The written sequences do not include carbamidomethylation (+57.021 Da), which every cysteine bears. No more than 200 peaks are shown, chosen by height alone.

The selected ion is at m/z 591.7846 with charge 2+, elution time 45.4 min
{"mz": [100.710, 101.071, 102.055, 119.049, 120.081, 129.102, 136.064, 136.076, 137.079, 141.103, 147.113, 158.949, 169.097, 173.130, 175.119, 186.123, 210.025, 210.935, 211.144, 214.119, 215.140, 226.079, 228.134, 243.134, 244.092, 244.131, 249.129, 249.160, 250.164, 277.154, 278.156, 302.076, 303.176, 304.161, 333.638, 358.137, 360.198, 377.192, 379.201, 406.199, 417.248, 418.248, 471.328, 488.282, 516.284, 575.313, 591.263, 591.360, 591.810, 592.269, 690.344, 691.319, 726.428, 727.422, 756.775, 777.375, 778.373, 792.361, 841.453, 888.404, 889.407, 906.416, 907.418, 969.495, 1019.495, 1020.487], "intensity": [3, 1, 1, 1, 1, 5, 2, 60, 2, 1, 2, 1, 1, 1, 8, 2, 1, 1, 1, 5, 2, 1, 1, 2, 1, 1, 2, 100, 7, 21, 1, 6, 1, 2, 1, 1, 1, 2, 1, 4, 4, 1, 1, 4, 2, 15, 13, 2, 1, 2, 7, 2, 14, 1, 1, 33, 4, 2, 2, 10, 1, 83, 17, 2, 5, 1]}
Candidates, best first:
1. YIESDSALER: 0.99
Formula: C50H79N13O20; Calculated mass: 1181.5564 Da; Explained intensity: 81%; Species: Liquorilactobacillus nagelii; Observed mass: 1181.555 Da; Stretches of unproven order: none
Annotated peaks: 175.12: y1, 304.16: y2, 417.25: y3, 488.28: y4, 575.31: y5, 690.34: y6, 777.38: y7, 906.42: y8, 1019.50: y9, 277.15: b2, 406.20: b3, 888.40: y8-H2O, 249.16: a2, 215.14: internal-IE-CO, 243.13: internal-IE, 102.06: imm(E), 136.08: imm(Y), 137.08: imm(Y) M+1, 250.16: a2 M+1, 278.16: b2 M+1, 418.25: y3 M+1, 778.37: y7 M+1, 889.41: y8-H2O M+1, 907.42: y8 M+1

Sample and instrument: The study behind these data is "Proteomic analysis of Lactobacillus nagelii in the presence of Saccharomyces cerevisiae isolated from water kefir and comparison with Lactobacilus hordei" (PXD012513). Recorded for this sample: organism: Liquorilactobacillus hordei; strain: TMW 1.1822; material: whole culture cells; treatment: none (single culture); time: 10 hour; medium: water kefir medium. Protein cleavage by trypsin. Spectra from Q Exactive HF, fragmentation method HCD.